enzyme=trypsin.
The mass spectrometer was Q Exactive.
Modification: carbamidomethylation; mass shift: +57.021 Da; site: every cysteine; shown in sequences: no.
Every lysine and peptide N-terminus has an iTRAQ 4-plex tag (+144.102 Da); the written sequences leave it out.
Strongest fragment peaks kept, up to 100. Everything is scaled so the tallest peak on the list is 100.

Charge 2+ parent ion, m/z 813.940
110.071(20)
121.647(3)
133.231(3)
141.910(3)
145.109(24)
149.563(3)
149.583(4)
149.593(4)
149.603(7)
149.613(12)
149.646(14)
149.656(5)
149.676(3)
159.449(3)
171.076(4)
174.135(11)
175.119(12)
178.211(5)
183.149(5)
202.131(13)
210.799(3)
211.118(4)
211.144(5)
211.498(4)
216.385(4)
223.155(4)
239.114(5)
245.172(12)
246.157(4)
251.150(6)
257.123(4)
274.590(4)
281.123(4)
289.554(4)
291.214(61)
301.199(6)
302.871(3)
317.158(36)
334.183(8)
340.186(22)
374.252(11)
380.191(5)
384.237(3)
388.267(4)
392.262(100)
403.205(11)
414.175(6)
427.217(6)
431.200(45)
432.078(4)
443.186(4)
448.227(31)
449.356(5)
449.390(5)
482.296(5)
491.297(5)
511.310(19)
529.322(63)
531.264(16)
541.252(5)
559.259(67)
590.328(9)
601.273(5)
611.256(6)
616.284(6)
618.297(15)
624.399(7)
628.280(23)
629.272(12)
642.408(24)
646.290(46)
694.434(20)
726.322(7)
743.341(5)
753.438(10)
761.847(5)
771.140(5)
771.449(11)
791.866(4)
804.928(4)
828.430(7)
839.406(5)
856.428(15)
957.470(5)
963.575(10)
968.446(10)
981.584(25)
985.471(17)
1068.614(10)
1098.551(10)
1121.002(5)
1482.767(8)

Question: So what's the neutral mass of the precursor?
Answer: Applying (m/z − 1.00728) × 2 yields 1625.865 Da.

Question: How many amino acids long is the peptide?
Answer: Length: 12 residues.

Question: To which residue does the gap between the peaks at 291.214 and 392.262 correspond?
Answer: The gap amounts to 101.048; the matching residue is threonine (T) at residue mass 101.048.

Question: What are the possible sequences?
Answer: GDNQSPIELHTK
Confidence in the match: 99%

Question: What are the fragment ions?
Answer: y2 (392.262), b4 (559.259), y3 (529.322), y1 (291.214), b5 (646.290), b3 (431.200), b2 (317.158), y7 (981.584), whole tag (145.109), y4 (642.408), b5-H2O (628.280), internal-PIE (340.186), imm. H (110.071), y3-H2O (511.310), b8 (985.471), a4 (531.264), b7 (856.428), a5 (618.297), b1 (202.131), a1 (174.135), y2-H2O (374.252), a3 (403.205), y5 (771.449), y7-H2O (963.575), y8 (1068.614), b8-NH3 (968.446), b9 (1098.551), y5-H2O (753.438), y9-NH3 2+ (590.328), y4-H2O (624.399), a7 (828.430), b6-NH3 (726.322), b3-NH3 (414.175), internal-LH (251.150), internal-SPIE (427.217), internal-PI-CO (183.149), b7-NH3 (839.406), internal-HT (239.114), y7-H2O 2+ (482.296), b6 (743.341), b4-H2O (541.252), internal-PI (211.144), y7 2+ (491.297), internal-ELH (380.191), a8 (957.470), prec-H2O 2+ (804.928), internal-LH-CO (223.155), internal-HT-CO (211.118)

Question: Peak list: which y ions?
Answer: y1, y2, y3, y4, y5, y7 and y8.